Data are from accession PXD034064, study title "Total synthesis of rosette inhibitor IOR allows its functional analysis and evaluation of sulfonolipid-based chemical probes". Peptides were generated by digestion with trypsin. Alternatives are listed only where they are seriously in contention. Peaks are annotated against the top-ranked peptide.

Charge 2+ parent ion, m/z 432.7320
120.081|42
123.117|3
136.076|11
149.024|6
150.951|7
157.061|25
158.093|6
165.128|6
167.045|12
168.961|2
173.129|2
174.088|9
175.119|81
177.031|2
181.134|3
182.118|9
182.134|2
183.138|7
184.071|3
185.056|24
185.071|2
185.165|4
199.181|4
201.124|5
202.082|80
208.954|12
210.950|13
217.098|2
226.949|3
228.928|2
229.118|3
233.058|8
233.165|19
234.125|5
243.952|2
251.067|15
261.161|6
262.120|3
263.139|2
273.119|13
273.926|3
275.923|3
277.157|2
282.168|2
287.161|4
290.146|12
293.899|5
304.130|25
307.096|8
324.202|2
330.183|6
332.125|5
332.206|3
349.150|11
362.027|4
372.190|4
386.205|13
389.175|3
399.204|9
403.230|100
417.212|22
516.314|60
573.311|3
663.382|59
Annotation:
y1: 175.119
y2: 290.146
y3: 403.230
y4: 516.314
y5: 663.382
b2: 202.082
b3: 349.150
y1-NH3: 158.093
y2-NH3: 273.119
y3-NH3: 386.205
b2-H2O: 184.071
b2-NH3: 185.056
b3-NH3: 332.125
a2: 174.088
internal LD-CO: 201.124
internal LD: 229.118
internal FI-CO: 233.165
internal NF-CO: 234.125
internal FI: 261.161
internal NF: 262.120
imm. F: 120.081
Likeliest peptide: SNFILDR
Assignment confidence: 0.98
Runners-up: n/a
Chemical formula: C38H61N11O12 | Theoretical neutral mass: 863.4501 Da | Precursor mass error: -0.8 ppm | Intensity explained: 67% | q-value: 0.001 | Neutral mass: 863.449 Da | Residues the ladder does not order: S1-N2